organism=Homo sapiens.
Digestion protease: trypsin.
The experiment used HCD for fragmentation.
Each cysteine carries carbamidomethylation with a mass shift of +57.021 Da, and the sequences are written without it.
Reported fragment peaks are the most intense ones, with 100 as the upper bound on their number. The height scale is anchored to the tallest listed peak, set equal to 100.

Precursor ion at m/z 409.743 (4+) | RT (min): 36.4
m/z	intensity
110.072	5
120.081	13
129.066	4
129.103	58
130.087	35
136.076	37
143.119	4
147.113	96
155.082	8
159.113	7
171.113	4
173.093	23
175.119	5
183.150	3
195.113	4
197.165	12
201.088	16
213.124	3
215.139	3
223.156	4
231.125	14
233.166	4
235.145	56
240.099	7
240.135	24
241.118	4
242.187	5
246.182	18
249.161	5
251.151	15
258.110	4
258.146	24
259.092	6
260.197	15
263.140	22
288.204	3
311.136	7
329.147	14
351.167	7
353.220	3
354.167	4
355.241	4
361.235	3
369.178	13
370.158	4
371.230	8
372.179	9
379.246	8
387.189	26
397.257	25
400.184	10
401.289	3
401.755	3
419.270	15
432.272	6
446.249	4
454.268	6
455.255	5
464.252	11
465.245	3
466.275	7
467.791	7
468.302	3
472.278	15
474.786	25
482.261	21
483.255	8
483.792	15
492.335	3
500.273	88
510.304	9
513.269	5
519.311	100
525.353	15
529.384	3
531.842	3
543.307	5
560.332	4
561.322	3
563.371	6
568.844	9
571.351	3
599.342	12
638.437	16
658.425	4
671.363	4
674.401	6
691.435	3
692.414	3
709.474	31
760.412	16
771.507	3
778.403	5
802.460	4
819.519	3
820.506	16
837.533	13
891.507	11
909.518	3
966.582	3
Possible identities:
1. KEELVAEQAIKHLK: low, 50%
2. KEELVAEQALKHLK: low, 50%
The sequence fits with Ile and with Leu.
Explained peaks, assuming the first: {"110.072": "imm. H", "129.103": "y1-H2O", "130.087": "y1-NH3", "143.119": "internal VA-CO", "147.113": "y1", "171.113": "internal VA", "173.093": "internal AE-CO", "201.088": "internal AE", "223.156": "internal HL-CO", "240.099": "internal EQ-H2O", "240.135": "b2-H2O", "241.118": "b2-NH3", "242.187": "y2-H2O", "251.151": "internal HL", "258.110": "internal EQ", "258.146": "b2", "259.092": "internal EE", "260.197": "y2", "311.136": "internal AEQ-H2O", "329.147": "internal AEQ", "354.167": "internal EEL-H2O", "355.241": "y6²⁺", "369.178": "b3-H2O", "370.158": "b3-NH3", "372.179": "internal EEL", "379.246": "y3-H2O", "387.189": "b3", "397.257": "y3", "400.184": "internal AEQA", "419.270": "y7²⁺", "472.278": "a4", "474.786": "y8-H2O²⁺", "482.261": "b4-H2O", "483.792": "y8²⁺", "492.335": "internal IKHL", "500.273": "b4", "510.304": "y9-H2O²⁺", "519.311": "y9²⁺", "525.353": "y4", "560.332": "y10-NH3²⁺", "568.844": "y10²⁺", "571.351": "a5", "599.342": "b5", "638.437": "y5", "709.474": "y6", "820.506": "y7-NH3", "837.533": "y7", "966.582": "y8"}